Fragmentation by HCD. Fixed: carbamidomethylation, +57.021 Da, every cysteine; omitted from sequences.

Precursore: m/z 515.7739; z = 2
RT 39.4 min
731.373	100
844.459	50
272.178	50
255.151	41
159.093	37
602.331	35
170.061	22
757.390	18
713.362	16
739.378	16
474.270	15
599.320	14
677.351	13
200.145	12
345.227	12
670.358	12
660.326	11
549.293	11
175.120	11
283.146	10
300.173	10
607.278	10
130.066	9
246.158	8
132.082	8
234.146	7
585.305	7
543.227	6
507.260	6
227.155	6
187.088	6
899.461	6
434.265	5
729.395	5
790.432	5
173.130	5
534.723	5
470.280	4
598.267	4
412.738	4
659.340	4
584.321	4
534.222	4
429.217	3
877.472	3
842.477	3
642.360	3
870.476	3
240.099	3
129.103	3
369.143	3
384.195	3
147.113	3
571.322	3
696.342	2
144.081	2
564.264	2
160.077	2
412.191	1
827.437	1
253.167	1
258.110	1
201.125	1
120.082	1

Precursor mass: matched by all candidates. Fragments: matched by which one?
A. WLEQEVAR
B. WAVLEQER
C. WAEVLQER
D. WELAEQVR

WLEQEVAR, labeled A.

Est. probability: 99%
Ions assigned: 175.120: y1; 246.158: y2; 345.227: y3; 474.270: y4; 602.331: y5; 731.373: y6; 844.459: y7; 300.173: b2; 429.217: b3; 584.321: y5-H2O; 585.305: y5-NH3; 713.362: y6-H2O; 827.437: y7-NH3; 272.178: a2; 507.260: p-NH3++; 240.099: int(EQ-H2O); 258.110: int(EQ); 159.093: W immonium